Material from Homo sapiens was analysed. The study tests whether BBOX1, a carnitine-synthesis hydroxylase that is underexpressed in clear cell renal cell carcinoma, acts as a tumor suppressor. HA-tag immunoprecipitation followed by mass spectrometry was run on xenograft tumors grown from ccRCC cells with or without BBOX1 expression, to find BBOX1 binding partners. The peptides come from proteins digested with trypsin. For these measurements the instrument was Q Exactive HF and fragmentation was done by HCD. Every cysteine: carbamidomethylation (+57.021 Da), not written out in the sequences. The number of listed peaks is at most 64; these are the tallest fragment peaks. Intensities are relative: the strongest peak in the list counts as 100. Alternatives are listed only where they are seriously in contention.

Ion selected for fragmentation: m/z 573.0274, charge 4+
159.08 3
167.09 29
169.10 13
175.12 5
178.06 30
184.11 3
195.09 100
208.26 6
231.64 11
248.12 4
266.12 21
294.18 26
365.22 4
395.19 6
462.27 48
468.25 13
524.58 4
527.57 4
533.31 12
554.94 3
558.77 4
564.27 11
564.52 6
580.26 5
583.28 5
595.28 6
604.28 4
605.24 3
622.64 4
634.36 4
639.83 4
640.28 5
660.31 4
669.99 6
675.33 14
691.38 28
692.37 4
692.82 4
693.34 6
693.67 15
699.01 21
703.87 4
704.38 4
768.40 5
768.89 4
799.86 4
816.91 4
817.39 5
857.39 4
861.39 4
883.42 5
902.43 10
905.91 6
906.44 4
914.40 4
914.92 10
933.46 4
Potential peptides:
  GHAGTTDNEKRSESQGTAPAFK (0.99)
Chemical formula: C94H149N31O36
Calculated mass: 2288.0782 Da
Precursor mass error: +1.0 ppm
Bond coverage: 12 of 21
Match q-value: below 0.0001
Precursor neutral mass: 2288.080 Da
Order not fixed by the main ion series: G4-T5, T6-N8, R11-Q15, G16-T17, F21-K22
Assignments: 294.18: y2 | 365.22: y3 | 462.27: y4 | 231.64: y4 2+ | 533.31: y5 | 691.38: y7 | 639.83: y12 2+ | 703.87: y13 2+ | 768.40: y14 2+ | 933.46: y17 2+ | 622.64: y17 3+ | 675.33: y19 3+ | 699.01: y20 3+ | 558.77: y21 4+ | 195.09: b2 | 266.12: b3 | 799.86: b15 2+ | 248.12: b3-H2O | 167.09: a2 | 159.08: internal GT | 169.10: internal AP | 704.38: y13 2+ iso1